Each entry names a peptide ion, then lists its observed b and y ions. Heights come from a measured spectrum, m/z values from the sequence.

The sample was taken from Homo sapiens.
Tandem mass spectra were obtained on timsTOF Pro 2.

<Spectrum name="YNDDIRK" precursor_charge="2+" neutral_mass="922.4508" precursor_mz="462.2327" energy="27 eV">
<masses>278.114 303.214 416.298 531.325 646.352 760.395</masses>
<heights>958 756 999 812 402 430</heights>
<ion>"b2" "y2" "y3" "y4" "y5" "y6"</ion>
</Spectrum>

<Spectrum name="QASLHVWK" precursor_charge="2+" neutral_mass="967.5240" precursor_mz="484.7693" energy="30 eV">
<masses>287.135 333.192 537.278 569.319 636.346 682.404 769.436 840.473</masses>
<heights>999 540 670 323 681 911 881 917</heights>
<ion>"b3" "y2" "b5" "y4" "b6" "y5" "y6" "y7"</ion>
</Spectrum>

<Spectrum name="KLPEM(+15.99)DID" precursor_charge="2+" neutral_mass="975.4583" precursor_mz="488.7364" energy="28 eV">
<masses>339.239 468.282 509.191 615.317 730.344 843.428</masses>
<heights>415 247 681 574 999 290</heights>
<ion>"b3" "b4" "y4" "b5" "b6" "b7"</ion>
</Spectrum>

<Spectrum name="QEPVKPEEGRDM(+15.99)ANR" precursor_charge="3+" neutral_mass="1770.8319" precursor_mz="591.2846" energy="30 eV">
<masses>418.196 482.717 595.765 659.812 757.873 822.394 937.463</masses>
<heights>678 562 999 879 896 660 356</heights>
<ion>"y7²⁺" "y8²⁺" "y10²⁺" "y11²⁺" "y13²⁺" "y14²⁺" "b8"</ion>
</Spectrum>

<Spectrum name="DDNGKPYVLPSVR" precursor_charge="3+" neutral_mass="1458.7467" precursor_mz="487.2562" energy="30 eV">
<masses>361.219 402.126 458.272 530.221 571.356 627.273 670.425 790.337 889.405 930.541</masses>
<heights>779 708 858 361 765 617 794 999 531 85</heights>
<ion>"y3" "b4" "y4" "b5" "y5" "b6" "y6" "b7" "b8" "y8"</ion>
</Spectrum>

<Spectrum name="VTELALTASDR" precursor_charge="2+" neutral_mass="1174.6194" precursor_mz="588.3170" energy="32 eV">
<masses>201.123 330.166 377.178 443.250 448.215 514.287 549.263 662.347 728.419 733.384 799.456 846.468 975.511 1076.558</masses>
<heights>719 417 122 555 498 375 494 662 360 999 344 773 547 528</heights>
<ion>"b2" "b3" "y3" "b4" "y4" "b5" "y5" "y6" "b7" "y7" "b8" "y8" "y9" "y10"</ion>
</Spectrum>